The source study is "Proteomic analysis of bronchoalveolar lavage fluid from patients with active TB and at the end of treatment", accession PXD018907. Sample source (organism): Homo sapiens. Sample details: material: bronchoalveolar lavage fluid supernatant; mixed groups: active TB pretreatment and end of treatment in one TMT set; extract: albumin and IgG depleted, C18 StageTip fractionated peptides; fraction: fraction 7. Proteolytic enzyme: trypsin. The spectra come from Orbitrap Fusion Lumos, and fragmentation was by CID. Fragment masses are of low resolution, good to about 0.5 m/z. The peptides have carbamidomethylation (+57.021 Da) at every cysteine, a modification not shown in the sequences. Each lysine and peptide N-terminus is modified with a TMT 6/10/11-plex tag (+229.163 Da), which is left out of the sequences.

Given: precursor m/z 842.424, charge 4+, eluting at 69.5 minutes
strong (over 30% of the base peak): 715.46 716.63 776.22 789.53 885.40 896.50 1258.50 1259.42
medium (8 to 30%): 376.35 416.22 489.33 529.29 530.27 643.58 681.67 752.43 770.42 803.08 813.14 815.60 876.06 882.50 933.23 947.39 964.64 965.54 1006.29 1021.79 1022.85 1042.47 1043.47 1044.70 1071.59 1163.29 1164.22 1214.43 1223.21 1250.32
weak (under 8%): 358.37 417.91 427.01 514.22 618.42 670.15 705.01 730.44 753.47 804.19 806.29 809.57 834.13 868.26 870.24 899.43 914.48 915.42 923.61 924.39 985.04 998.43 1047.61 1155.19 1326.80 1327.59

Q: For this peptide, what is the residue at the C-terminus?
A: Lysine, i.e. K.

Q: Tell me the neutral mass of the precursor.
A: Multiplying (m/z − 1.00728) by 4 gives a neutral mass of 3365.667 Da.

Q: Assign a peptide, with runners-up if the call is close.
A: SVLPGCAQPWNHGETFTCTAAHPELK
Certainty: 99%

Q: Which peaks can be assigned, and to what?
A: 376.35 is y(1), 416.22 is b(2), 427.01 is y(5) 2+, 489.33 is y(2), 529.29 is b(3), 530.27 is b(3) M+1, 618.42 is y(3), 643.58 is y(15) 3+, 681.67 is y(16) 3+, 715.46 is y(4), 716.63 is y(4) M+1, 752.43 is y(11) 2+, 803.08 is y(12) 2+, 914.48 is b(7), 964.64 is y(15) 2+, 1006.29 is b(16) 2+, 1021.79 is y(16) 2+, 1042.47 is b(8), 1047.61 is b(17)-H2O 2+, 1163.29 is y(18) 2+, 1258.50 is b(21) 2+, 1326.80 is b(22) 2+